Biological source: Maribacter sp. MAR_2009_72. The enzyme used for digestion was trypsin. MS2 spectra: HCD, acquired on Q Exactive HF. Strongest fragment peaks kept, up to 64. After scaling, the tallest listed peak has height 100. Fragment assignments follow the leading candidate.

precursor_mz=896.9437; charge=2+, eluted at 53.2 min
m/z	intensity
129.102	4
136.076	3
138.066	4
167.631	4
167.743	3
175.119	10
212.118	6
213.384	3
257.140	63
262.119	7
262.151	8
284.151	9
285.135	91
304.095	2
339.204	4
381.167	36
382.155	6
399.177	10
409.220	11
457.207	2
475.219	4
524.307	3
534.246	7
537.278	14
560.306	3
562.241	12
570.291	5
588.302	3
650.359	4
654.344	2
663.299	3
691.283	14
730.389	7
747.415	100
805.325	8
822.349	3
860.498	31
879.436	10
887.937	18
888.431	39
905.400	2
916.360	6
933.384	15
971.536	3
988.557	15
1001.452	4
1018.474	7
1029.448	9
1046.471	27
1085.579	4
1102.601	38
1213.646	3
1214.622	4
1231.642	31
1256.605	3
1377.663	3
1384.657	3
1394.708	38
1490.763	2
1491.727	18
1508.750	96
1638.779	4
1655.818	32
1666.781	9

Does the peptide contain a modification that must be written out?
No modification to report.

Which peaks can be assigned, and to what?
imm. Y at 136.076 | y1 at 175.119 | a2 at 257.140 | internal-FN at 262.119 | y2 at 262.151 | b2 at 285.135 | internal-QLP at 339.204 | b3-H2O at 381.167 | b3-NH3 at 382.155 | b3 at 399.177 | y3 at 409.220 | a4 at 534.246 | y4 at 537.278 | b4 at 562.241 | y5 at 650.359 | b5 at 691.283 | y6-NH3 at 730.389 | y6 at 747.415 | b6 at 805.325 | y7 at 860.498 | precursor-H2O(2+) at 887.937 | precursor-NH3(2+) at 888.431 | b7-NH3 at 916.360 | b7 at 933.384 | y8-NH3 at 971.536 | y8 at 988.557 | a8 at 1018.474 | b8-NH3 at 1029.448 | b8 at 1046.471 | y9-NH3 at 1085.579 | y9 at 1102.601 | y10-NH3 at 1214.622 | y10 at 1231.642 | b10 at 1256.605 | b11 at 1384.657 | y11 at 1394.708 | y12-NH3 at 1491.727 | y12 at 1508.750 | y13-NH3 at 1638.779 | y13 at 1655.818

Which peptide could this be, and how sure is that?
HFNYENQLPIQFSR
Conf.: 99%

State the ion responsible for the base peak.
The peak at m/z 747.415 belongs to y6, i.e. the last 6 residues (PIQFSR), charge 1+.

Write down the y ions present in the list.
y1, y2, y3, y4, y5, y6, y7, y8, y9, y10, y11, y12 and y13.